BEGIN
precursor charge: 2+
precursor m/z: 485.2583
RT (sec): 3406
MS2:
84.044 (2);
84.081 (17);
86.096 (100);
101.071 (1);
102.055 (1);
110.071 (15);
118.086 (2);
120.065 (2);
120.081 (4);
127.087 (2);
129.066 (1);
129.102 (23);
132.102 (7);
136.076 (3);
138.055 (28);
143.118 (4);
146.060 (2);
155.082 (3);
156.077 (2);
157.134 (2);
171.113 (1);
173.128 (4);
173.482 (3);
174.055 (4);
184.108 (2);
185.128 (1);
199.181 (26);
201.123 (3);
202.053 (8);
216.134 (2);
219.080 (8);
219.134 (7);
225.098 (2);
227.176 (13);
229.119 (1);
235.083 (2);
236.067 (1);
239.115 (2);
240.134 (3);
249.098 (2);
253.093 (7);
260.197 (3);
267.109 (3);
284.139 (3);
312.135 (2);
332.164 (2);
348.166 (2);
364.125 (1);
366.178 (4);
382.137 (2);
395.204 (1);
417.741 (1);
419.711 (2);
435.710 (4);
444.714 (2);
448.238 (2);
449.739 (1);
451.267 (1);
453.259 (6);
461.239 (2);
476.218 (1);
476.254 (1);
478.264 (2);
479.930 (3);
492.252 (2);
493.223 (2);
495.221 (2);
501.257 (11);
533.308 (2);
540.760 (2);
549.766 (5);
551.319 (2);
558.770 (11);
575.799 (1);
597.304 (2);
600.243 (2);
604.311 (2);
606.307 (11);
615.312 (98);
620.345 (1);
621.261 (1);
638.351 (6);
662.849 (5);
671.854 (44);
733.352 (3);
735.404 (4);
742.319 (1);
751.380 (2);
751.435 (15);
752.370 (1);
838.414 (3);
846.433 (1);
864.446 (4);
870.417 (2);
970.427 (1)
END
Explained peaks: Imm-K-NH3 84.081, Imm-L/I 86.096, Imm-F 120.081, y1 132.102, b2-CH4SO 155.082, y2-H2O 201.123, b2 219.080, y2 219.134, b3 332.164, y8-CH4SO++ 417.741, b8++ 419.711, y8++ 449.739, prec-CH4SO++ 453.259, prec-H2O++ 476.254, y5-H2O 533.308, y5 551.319, b6 604.311, y6-H2O 620.345, y6 638.351, b7 751.380, y7 751.435, b8 838.414
Candidate: AM(ox)LSKGFSL
ID confidence: 99%
Formula: C43H72N10O13S
Precursor mass error: +2.0 ppm
Share of listed intensity explained: 31%
Bonds covered: 7 of 8
Measured neutral mass: 968.502 Da
Stretches of unproven order: K5-G6

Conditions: The sample originates from Homo sapiens. Recorded for this sample: run type: fraction series; strain: SK-N-MC expressing HLA-A*02:01; material: cells; health: Ewing sarcoma; treatment: interferon gamma; dose: 100 IU/mL; time: 24 h; extract: HLA class I peptides (bb7.2 immunoprecipitation); fraction: 4. The peptides were analyzed without enzymatic digestion. Instrument = Orbitrap Fusion; fragmentation = HCD.